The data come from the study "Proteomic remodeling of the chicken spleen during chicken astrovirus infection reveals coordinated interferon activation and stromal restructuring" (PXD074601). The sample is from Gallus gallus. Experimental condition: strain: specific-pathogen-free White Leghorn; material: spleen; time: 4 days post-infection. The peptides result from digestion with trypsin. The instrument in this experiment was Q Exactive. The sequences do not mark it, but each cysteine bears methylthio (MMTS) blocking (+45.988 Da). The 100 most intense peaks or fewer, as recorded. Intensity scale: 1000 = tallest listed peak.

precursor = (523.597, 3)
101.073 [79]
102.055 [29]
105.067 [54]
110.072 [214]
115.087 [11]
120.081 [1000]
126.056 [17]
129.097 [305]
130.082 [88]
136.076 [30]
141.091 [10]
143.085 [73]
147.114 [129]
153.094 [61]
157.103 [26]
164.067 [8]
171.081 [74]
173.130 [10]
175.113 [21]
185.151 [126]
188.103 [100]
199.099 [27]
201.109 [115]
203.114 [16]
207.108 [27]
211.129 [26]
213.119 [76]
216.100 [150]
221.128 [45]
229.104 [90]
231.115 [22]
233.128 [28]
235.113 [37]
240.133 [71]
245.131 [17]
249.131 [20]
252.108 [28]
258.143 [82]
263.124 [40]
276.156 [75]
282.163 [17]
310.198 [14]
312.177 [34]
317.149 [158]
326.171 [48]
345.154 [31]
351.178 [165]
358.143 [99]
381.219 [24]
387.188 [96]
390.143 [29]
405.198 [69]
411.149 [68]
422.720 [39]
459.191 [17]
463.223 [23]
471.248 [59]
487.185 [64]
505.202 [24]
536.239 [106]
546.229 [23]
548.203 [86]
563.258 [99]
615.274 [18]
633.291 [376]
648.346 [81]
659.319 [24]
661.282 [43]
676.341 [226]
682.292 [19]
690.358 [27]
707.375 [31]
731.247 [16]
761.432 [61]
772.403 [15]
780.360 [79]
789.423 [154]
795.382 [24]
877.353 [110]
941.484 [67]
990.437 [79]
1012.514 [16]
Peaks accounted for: 102.055 -> immonium E | 110.072 -> immonium H | 120.081 -> immonium F | 147.114 -> y1 | 245.131 -> internal FP | 252.108 -> internal NH | 258.143 -> y2-H2O | 276.156 -> y2 | 317.149 -> y5^2 | 326.171 -> internal PDL | 351.178 -> b3 | 358.143 -> internal PME | 387.188 -> y3-H2O | 405.198 -> y3 | 487.185 -> internal PMEE | 536.239 -> y4 | 546.229 -> b5-NH3 | 563.258 -> b5 | 633.291 -> y5 | 648.346 -> a6 | 659.319 -> b6-NH3 | 676.341 -> b6 | 761.432 -> a7 | 772.403 -> b7-NH3 | 780.360 -> y6 | 789.423 -> b7
ID: VNHPDLLFPMEEK
Match confidence: 0.99
Mods: none | Chemical formula: C71H109N17O21S | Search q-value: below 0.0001 | Observed mass: 1567.769 Da